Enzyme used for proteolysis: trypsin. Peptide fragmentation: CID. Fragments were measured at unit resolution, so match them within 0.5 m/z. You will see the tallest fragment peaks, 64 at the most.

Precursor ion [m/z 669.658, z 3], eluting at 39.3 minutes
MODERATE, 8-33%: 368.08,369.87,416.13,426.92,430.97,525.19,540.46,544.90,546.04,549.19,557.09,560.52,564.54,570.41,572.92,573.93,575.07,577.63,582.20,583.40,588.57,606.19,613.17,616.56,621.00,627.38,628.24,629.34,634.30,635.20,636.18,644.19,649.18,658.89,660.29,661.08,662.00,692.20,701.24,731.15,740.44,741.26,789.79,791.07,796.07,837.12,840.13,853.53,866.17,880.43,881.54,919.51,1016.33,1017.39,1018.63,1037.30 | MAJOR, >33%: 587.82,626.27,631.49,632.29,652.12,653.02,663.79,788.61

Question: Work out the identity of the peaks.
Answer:
y3 416.13
y9++ 572.92
y15+++ 587.82
y10++ 616.56
y5 626.27
y5 13C 627.38
y16+++ 631.49
b11++ 634.30
b6-H2O 644.19
p-H2O+++ 663.79
y6 740.44
y6 13C 741.26
y13++ 788.61
y8 1016.33

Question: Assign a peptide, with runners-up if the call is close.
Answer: DMGKDDNSKFENPILQR (firm)

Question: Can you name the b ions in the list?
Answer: b11.

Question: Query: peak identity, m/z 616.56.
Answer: The signal at m/z 616.56 corresponds to y10++, namely the last 10 residues (SKFENPILQR), charge 2+.

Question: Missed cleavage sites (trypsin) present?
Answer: 2 missed: after K4 and K9.

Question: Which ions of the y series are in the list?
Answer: y3, y5, y6, y8, y9, y10, y13, y15 and y16.